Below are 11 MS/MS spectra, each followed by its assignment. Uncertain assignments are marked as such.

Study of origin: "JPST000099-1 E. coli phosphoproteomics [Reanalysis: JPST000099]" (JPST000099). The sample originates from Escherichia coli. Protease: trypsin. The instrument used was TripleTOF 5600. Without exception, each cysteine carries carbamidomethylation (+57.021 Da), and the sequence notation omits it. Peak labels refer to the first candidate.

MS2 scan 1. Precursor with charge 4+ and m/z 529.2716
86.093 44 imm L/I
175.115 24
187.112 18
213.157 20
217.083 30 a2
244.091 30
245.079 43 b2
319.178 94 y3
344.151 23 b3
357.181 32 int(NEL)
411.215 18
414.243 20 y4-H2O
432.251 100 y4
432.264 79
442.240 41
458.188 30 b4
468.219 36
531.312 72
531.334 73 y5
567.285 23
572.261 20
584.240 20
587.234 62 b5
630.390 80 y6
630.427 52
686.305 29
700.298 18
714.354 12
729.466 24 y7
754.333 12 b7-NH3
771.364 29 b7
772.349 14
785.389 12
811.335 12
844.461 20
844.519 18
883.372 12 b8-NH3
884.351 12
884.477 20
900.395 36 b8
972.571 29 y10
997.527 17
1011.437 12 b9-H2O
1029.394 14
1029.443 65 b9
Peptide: DEVNELAEELGADVVVIGSR, secure, 99%
Calculated mass: 2113.0539 Da | Precursor mass error: +1.6 ppm | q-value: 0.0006 | From protein: Universal stress protein G (uspG, Q8XBT3)

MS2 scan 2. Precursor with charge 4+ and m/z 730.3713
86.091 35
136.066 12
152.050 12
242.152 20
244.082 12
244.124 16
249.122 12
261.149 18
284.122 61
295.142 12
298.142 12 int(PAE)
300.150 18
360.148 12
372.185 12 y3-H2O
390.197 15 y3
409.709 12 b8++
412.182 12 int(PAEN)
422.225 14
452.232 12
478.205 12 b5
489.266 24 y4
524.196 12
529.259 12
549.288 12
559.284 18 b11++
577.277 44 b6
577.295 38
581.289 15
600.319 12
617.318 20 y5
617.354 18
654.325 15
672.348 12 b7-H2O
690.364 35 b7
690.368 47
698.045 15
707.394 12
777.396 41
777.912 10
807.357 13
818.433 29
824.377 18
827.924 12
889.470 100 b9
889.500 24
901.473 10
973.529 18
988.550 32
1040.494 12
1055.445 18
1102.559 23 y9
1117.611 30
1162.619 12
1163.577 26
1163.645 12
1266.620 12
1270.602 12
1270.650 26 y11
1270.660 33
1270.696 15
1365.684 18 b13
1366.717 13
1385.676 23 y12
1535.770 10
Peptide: HGGPEVLQAVEFTPADPAENEIQVENK, secure, 99%
Calculated mass: 2917.4094 Da | Precursor mass error: +16.0 ppm | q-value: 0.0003 | From protein: Quinone oxidoreductase 1 (qorA, P28304)

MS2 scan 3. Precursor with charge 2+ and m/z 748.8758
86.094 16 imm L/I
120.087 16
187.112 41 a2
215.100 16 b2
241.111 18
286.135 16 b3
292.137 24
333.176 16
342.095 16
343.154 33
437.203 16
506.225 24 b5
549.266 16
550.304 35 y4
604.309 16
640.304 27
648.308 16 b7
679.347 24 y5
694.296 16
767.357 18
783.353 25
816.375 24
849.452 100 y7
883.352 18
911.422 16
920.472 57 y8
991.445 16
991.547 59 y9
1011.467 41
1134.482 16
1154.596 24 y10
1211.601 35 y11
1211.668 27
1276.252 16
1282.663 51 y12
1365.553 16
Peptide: DVAGYAAGLELFDR, secure, 99%
Calculated mass: 1495.7307 Da | Precursor mass error: +4.2 ppm | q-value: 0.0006 | From protein: Phosphopentomutase (deoB, P0A6K8)

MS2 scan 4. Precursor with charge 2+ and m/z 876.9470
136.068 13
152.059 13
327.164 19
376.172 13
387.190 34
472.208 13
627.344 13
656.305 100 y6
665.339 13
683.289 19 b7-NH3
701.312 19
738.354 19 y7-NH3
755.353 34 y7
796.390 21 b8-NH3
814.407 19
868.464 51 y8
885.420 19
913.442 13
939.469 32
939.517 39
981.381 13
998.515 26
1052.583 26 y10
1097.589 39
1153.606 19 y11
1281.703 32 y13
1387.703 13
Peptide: NDLQGATLAIVPGDPDR picked at isotope +1, uncertain, 40% or something unlisted, uncertain, 60%

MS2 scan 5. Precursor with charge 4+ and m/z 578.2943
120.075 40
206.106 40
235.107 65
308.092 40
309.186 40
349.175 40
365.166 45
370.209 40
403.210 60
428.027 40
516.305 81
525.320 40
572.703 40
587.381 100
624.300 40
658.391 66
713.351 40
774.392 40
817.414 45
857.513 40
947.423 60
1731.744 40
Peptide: unidentified

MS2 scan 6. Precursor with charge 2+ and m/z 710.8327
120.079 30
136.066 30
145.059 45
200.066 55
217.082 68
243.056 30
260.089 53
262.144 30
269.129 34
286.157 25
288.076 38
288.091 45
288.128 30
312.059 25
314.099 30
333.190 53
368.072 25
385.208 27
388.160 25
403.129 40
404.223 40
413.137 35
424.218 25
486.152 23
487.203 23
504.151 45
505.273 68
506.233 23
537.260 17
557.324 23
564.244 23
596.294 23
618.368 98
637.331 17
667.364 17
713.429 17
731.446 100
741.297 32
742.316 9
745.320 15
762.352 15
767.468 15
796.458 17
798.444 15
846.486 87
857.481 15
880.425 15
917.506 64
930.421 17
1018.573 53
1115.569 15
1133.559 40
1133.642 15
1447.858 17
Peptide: no peptide assigned

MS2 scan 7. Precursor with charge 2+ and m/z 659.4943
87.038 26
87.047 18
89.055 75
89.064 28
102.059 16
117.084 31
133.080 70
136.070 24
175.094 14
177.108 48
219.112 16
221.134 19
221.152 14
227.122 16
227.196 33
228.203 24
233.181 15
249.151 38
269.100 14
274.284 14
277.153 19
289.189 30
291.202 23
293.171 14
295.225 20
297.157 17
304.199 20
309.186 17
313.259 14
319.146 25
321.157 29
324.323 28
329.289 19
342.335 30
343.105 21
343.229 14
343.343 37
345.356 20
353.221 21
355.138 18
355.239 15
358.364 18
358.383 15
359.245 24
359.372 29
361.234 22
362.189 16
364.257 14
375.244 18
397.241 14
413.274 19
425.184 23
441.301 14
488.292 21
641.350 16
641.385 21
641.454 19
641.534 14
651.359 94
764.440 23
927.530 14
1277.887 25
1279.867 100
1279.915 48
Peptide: none found

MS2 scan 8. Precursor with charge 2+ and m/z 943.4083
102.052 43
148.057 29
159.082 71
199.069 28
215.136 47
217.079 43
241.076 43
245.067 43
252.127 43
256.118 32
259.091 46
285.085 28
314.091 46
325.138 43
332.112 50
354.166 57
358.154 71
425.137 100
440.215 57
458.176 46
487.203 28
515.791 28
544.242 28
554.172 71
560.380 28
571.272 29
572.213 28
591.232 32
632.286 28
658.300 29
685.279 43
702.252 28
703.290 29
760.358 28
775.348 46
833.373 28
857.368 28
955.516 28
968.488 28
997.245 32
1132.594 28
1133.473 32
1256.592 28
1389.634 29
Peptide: unassigned

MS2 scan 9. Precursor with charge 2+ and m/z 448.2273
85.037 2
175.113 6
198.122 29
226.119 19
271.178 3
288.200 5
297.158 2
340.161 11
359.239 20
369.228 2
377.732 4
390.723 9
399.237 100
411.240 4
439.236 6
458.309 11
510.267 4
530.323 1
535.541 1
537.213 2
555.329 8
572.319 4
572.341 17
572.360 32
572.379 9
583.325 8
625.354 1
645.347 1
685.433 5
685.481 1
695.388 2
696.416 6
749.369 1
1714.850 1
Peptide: unknown

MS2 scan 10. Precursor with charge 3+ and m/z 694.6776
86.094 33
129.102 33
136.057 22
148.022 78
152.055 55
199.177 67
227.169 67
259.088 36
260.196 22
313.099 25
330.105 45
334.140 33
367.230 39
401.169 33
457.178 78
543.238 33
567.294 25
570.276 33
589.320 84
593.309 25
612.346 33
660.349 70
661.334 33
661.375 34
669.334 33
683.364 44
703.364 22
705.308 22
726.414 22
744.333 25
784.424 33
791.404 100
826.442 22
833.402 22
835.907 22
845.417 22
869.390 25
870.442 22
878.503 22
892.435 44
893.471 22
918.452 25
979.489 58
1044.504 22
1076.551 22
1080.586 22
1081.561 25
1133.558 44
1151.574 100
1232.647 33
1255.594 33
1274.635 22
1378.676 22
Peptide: none found

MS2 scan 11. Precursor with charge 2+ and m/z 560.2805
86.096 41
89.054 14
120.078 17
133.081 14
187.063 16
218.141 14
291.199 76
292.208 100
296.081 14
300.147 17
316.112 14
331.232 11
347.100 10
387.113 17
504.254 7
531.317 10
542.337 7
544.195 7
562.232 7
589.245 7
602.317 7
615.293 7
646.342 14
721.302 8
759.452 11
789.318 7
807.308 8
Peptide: not identified